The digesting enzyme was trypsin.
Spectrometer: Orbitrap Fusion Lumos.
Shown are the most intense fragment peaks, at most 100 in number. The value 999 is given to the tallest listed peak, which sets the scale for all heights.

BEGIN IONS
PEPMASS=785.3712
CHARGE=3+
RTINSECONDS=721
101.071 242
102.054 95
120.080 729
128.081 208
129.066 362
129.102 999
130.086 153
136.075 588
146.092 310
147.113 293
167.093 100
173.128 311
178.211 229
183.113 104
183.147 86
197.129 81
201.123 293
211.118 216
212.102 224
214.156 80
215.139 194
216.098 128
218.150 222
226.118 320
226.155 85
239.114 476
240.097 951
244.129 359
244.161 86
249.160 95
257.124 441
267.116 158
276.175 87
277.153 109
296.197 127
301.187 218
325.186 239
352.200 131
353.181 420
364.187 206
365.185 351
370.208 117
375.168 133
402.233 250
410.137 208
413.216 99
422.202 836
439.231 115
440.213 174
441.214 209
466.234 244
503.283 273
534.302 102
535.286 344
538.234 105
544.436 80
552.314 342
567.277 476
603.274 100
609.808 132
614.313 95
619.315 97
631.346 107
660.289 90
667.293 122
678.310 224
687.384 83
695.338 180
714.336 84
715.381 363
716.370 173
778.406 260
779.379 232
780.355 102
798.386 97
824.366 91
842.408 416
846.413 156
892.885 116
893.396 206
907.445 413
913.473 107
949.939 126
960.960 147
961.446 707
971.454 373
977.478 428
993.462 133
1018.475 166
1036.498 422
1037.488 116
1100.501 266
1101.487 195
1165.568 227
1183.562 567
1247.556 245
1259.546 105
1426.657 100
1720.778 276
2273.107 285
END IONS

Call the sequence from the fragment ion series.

The precursor ion (m/z 785.3712, charge 3+) has a neutral mass of 2353.092 Da.

y ladder as read from the C-terminus, with water plus a proton (19.018) as the base:
y1 147.113: +128.095 = K
y2 218.150: +71.037 = A
y3 365.185: +147.035 = M(+15.99)
y4 466.234: +101.049 = T
y5 567.277: +101.043 = T
y6 695.338: +128.061 = Q
y7 842.408: +147.070 = F
y8 971.454: +129.046 = E
y9 1100.501: +129.047 = E
y10 1247.556: +147.055 = F
End of the y ladder to MH+: 1106.54 = an unresolved gap

b ions: N-terminus first, starting mass one proton (1.007):
b2 257.124: +256.117 = possibly Q + Q
b3 370.208: +113.084 = L/I

From b 370.208, y 1247.556 and the neutral mass: 737.34 = an unresolved gap

That gives <gap 256.117>L<gap 737.34>FEEFQTTM(+15.99)AK; these steps do not settle the rest. Read L as L or I.

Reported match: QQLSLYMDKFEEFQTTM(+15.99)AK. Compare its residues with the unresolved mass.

- QQ: calculated 256.117, observed 256.117
- SLYMDK: calculated 737.342, observed 737.34
Calculated mass 2353.097 Da; observed 2353.092 Da.

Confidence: 0.99
Fragment ions: 129.102 -> y1-H2O, 240.097 -> b2-NH3, 120.080 -> immonium F, 961.446 -> b8-H2O, 136.075 -> immonium Y, 1183.562 -> y10-CH4SO, 239.114 -> b2-H2O, 567.277 -> y5, 257.124 -> b2, 1036.498 -> y9-CH4SO, 353.181 -> b3-NH3, 842.408 -> y7, 907.445 -> y8-CH4SO, 971.454 -> y8, 715.381 -> b6-H2O, 244.129 -> internal DK, 365.185 -> y3, 552.314 -> b5-H2O, 147.113 -> y1, 201.123 -> y2-NH3, 1720.778 -> y14-CH4SO, 503.283 -> y5-CH4SO, 1100.501 -> y9, 778.406 -> y7-CH4SO, 402.233 -> y4-CH4SO, 1247.556 -> y10, 466.234 -> y4, 101.071 -> a1, 678.310 -> y6-NH3, 218.150 -> y2, 301.187 -> y3-CH4SO, 410.137 -> internal YMD, 364.187 -> internal SLY, 695.338 -> y6, 440.213 -> b4-NH3, 846.413 -> b7-H2O, 130.086 -> y1-NH3, 375.168 -> internal MDK, 352.200 -> b3-H2O, 370.208 -> b3, 439.231 -> b4-H2O, 277.153 -> internal LY, 538.234 -> internal YMDK, 249.160 -> internal LY-CO, 102.054 -> immonium E